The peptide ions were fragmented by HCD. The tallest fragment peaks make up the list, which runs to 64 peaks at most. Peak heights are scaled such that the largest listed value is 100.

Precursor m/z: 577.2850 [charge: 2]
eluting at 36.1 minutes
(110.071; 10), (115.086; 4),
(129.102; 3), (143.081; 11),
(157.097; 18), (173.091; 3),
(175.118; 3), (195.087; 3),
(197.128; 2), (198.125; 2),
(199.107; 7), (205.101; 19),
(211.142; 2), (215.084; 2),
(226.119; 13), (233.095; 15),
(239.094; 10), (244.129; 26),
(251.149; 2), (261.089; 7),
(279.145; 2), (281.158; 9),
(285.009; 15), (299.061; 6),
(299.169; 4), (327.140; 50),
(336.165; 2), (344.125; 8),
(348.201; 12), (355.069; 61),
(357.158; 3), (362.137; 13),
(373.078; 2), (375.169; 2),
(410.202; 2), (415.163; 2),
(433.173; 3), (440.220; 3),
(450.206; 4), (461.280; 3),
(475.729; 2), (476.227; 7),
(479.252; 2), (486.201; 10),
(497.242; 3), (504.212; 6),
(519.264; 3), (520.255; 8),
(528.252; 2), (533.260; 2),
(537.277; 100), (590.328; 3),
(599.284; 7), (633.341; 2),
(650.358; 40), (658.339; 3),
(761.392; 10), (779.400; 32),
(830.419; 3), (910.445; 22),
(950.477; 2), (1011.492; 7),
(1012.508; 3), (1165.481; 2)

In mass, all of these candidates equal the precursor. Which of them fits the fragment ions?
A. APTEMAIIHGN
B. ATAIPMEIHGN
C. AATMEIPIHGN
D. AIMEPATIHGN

Candidate C. Looking at matched b and y ions, we get 2 for A, 5 for B, 11 for C and 2 for D.

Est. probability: 0.99
Peak identities: imm H at 110.071, a2 at 115.086, b2 at 143.081, int AT at 173.091, int HG at 195.087, int TM-28 at 205.101, int IP at 211.142, int TM-18 at 215.084, b3-18 at 226.119, int TM at 233.095, b3 at 244.129, int IH at 251.149, int ME at 261.089, y3 at 327.140, int TME-18 at 344.125, int PIH at 348.201, b4-18 at 357.158, int TME at 362.137, b4 at 375.169, int ATME at 433.173, y4 at 440.220, b5-18 at 486.201, y9-18^2 at 497.242, b5 at 504.212, y5-17 at 520.255, y10-17^2 at 533.260, y5 at 537.277, b6-18 at 599.284, y6 at 650.358, y7-18 at 761.392, y7 at 779.400, y8 at 910.445, y9 at 1011.492